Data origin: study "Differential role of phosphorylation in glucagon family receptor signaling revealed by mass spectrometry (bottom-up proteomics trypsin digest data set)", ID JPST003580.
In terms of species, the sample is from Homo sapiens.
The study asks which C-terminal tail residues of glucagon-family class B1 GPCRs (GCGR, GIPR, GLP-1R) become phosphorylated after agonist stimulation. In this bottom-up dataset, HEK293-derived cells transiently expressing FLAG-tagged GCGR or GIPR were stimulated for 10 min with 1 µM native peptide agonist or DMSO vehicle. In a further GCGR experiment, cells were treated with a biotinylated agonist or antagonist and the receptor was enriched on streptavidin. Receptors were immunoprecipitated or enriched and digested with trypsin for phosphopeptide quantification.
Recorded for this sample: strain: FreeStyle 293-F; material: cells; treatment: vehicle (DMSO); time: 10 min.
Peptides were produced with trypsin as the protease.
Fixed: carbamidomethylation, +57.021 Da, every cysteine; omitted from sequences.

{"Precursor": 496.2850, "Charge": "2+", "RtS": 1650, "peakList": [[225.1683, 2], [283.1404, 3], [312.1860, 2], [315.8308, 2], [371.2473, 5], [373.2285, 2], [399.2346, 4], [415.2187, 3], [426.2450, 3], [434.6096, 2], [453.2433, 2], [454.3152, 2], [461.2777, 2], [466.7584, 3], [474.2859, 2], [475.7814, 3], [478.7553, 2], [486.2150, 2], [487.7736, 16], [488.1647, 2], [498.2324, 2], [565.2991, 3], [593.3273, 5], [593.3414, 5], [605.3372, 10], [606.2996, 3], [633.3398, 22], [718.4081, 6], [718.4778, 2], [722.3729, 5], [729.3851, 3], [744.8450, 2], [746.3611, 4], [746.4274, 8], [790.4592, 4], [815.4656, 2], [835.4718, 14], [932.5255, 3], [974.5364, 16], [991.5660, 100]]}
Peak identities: [(593.3414, "y5+"), (722.3729, "y6+"), (835.4718, "y7+"), (399.2346, "b3+"), (633.3398, "b5+"), (746.4274, "b6+"), (453.2433, "b4-NH3+"), (729.3851, "b6-NH3+"), (371.2473, "a3+"), (487.7736, "p-NH3++"), (991.5660, "p+")]
Shortlist:
  RLEAYLAR: very high, 99%
Calculated monoisotopic mass: 990.5611 Da
Backbone bonds with an ion: 5 of 7
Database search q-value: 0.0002
From protein: Nestin (NES, P48681)
Location: 18-25
Taxon: Homo sapiens
Measured neutral mass: 990.555 Da